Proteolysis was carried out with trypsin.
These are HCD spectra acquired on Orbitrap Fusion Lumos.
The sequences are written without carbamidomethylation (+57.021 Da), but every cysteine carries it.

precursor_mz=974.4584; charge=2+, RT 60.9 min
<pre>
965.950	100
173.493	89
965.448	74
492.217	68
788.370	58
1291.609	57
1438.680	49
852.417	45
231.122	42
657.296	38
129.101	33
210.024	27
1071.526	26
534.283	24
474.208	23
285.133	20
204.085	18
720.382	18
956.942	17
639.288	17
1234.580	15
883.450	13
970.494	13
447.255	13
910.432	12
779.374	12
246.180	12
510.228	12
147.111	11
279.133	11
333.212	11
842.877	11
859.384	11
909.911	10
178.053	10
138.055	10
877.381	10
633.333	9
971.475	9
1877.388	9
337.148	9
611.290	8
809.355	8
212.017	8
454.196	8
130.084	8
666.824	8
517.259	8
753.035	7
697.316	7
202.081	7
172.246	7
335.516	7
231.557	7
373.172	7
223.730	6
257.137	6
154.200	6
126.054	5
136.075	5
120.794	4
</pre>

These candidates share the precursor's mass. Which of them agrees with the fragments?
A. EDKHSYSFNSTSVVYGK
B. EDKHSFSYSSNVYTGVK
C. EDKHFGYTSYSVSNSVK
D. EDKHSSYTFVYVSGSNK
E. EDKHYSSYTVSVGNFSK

Answer: C
Matching the b and y ions to the spectrum gives 6 for A, 7 for B, 17 for C, 6 for D and 6 for E.

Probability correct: 99%
Peak identities: 147.111 y1 +K; 246.180 y2 +V; 333.212 y3 +S; 447.255 y4 +N; 534.283 y5 +S; 720.382 y7 +SV; 883.450 y8 +Y; 1071.526 y10 +TS; 1234.580 y11 +Y; 1291.609 y12 +G; 1438.680 y13 +F; 788.370 y14²⁺ +H; 852.417 y15²⁺ +K; 373.172 b3 +EDK; 510.228 b4 +H; 657.296 b5 +F; 877.381 b7 +GY; 129.101 y1-H2O; 130.084 y1-NH3; 517.259 y5-NH3; 779.374 y14-H2O²⁺; 492.217 b4-H2O; 639.288 b5-H2O; 965.448 prec-H2O²⁺; 965.950 prec-NH3²⁺; 202.081 SN internal; 257.137 HF-CO internal; 285.133 HF internal; 136.075 imm. Y